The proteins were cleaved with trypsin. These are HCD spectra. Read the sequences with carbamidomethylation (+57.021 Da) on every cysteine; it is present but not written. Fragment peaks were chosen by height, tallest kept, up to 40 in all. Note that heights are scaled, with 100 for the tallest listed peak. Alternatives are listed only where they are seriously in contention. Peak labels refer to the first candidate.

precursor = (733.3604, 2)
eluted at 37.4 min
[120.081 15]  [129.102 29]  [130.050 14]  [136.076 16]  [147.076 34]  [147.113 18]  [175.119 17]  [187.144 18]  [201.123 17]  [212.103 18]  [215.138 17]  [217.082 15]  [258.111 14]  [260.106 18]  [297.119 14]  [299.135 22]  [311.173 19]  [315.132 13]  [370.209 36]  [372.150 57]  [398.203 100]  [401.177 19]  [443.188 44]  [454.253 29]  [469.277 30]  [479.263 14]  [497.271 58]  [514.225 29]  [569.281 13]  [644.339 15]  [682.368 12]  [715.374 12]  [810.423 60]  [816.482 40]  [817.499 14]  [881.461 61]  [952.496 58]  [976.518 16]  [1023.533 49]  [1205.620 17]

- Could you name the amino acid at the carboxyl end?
  Residue: arginine (R).

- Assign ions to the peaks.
  175.119 [y1 +R], 454.253 [y4 +HAA], 569.281 [y5 +D], 682.368 [y6 +L], 810.423 [y8 +GA], 881.461 [y9 +A], 952.496 [y10 +A], 1023.533 [y11 +A], 258.111 [b3 +[+42.0106]-AGS], 315.132 [b4 +G], 372.150 [b5 +G], 443.188 [b6 +A], 514.225 [b7 +A], 297.119 [b4-H2O]

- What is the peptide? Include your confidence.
  [+42.0106]-AGSGGAAAAGALDHAAR (confidence 99%)

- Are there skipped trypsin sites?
  No, none.

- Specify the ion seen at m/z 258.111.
  The peak at m/z 258.111 comes from b3, that is, the first 3 residues (AGS), charge 1+.

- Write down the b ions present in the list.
  b3, b4, b5, b6 and b7.